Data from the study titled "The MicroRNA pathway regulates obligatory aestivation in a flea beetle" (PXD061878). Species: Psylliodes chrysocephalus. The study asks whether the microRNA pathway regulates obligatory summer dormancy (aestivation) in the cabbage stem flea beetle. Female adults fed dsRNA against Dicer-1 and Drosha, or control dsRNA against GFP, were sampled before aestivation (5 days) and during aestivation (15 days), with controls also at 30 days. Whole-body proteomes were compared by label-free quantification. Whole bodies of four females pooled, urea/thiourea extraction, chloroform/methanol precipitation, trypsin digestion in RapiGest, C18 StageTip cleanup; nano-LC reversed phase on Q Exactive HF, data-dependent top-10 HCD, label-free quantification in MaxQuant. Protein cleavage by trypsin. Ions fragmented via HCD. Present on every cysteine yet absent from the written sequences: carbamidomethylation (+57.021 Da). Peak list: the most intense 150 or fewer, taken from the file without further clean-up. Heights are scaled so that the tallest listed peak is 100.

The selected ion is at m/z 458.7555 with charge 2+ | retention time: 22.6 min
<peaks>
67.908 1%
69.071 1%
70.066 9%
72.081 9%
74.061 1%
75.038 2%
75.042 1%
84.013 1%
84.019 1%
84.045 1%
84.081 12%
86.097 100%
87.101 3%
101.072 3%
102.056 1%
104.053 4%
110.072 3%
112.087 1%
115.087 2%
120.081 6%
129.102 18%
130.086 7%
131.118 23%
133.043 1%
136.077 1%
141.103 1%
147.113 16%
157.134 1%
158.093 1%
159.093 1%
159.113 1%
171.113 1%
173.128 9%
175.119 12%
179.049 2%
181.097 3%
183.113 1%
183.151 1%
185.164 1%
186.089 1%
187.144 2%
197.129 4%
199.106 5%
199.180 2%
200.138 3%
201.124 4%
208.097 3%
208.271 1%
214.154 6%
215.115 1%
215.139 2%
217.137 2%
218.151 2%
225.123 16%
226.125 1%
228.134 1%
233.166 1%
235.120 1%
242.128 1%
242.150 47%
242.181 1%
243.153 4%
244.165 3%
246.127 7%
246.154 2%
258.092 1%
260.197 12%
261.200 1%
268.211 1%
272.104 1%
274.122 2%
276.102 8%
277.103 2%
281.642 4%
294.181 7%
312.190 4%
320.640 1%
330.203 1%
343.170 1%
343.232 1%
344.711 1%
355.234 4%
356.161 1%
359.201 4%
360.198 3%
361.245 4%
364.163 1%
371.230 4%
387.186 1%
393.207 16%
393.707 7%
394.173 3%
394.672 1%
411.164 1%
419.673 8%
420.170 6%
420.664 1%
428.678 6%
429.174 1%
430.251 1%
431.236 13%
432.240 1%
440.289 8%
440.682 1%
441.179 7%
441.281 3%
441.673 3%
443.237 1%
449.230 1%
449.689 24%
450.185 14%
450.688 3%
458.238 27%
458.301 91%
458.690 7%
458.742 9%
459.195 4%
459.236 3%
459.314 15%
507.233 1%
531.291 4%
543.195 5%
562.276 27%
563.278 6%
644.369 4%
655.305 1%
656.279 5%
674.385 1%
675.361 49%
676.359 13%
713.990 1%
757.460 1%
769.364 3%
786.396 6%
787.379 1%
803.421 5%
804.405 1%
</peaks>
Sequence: IQIMANAR
Certainty: 99%
Runners-up: none close
Molecular formula: C38H69N13O11S; Monoisotopic mass: 915.4960 Da; Mass error: +0.5 ppm; Bonds covered: 7 of 7; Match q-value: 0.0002; From protein: Lysine--tRNA ligase (PSYICH_LOCUS4064, A0A9P0CNK6); Residues: 149-156; Organism: Psylliodes chrysocephalus
Annotation: imm. Q-NH3 = 84.045, imm. L/I = 86.097, imm. L/I isotope = 87.101, imm. Q = 101.072, imm. M = 104.053, imm. R-NH3 = 112.087, y1-NH3 = 158.093, y1 = 175.119, internal AN = 186.089, a2 = 214.154, b2-NH3 = 225.123, b2-NH3 isotope = 226.125, b2 = 242.150, b2 isotope = 243.153, y2 = 246.154, y5^2+ = 281.642, y3-NH3 = 343.170, b3 = 355.234, y3 = 360.198, y4 = 431.236, y4 isotope = 432.240, y5 = 562.276, y5 isotope = 563.278, y6 = 675.361, y6 isotope = 676.359, y7-NH3 = 786.396, y7 = 803.421